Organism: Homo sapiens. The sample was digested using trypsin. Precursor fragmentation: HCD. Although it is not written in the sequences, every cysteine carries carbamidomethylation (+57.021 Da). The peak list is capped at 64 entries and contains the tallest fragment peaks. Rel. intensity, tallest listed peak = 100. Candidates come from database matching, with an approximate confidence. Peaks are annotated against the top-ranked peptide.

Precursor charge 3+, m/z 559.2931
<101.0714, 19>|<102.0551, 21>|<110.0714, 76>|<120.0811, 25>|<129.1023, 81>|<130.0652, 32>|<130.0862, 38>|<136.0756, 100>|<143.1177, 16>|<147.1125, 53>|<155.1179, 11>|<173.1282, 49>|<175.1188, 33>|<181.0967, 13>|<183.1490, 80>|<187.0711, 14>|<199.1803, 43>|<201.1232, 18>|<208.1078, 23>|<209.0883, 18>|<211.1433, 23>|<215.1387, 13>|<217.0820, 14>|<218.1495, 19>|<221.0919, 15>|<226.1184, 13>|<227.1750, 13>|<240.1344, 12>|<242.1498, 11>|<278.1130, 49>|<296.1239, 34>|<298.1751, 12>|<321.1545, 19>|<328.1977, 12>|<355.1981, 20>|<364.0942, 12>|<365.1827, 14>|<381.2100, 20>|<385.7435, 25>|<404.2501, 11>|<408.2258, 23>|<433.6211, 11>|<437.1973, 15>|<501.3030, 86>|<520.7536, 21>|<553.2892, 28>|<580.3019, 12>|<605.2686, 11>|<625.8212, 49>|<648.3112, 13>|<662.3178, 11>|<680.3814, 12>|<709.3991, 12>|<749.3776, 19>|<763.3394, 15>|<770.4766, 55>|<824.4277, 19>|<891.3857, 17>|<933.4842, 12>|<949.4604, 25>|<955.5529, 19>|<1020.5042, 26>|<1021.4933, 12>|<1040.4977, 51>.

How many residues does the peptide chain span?
16 residues.

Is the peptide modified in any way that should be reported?
No, none to report.

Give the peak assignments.
- 101.0714: a1
- 102.0551: imm(E)
- 110.0714: imm(H)
- 129.1023: y1-H2O
- 130.0862: y1-NH3
- 147.1125: y1
- 183.1490: internal-LP-CO
- 187.0711: internal-DA
- 201.1232: y2-NH3
- 208.1078: b2-H2O
- 211.1433: internal-LP
- 217.0820: internal-SE
- 218.1495: y2
- 226.1184: b2
- 242.1498: y5-H2O(2+)
- 296.1239: b3-NH3
- 298.1751: internal-PSL
- 355.1981: internal-PSVA
- 404.2501: y4
- 408.2258: b4-H2O
- 501.3030: y5
- 520.7536: y10(2+)
- 553.2892: precursor-H2O(3+)
- 625.8212: y12(2+)
- 709.3991: y7
- 824.4277: y8
- 949.4604: b9-H2O
- 1020.5042: b10-H2O
- 1040.4977: y10

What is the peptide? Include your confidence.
{"QPSLPLSEDAHPSVAK": "very strong"}

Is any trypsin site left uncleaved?
No, none.

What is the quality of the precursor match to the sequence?
Theoretical m/z = 559.2932, thus error = -0.1 ppm.

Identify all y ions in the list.
y1, y2, y4, y5, y7, y8, y10 and y12.

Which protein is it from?
BAG family molecular chaperone regulator 5 (BAG5, Q9UL15), residues 170 to 185.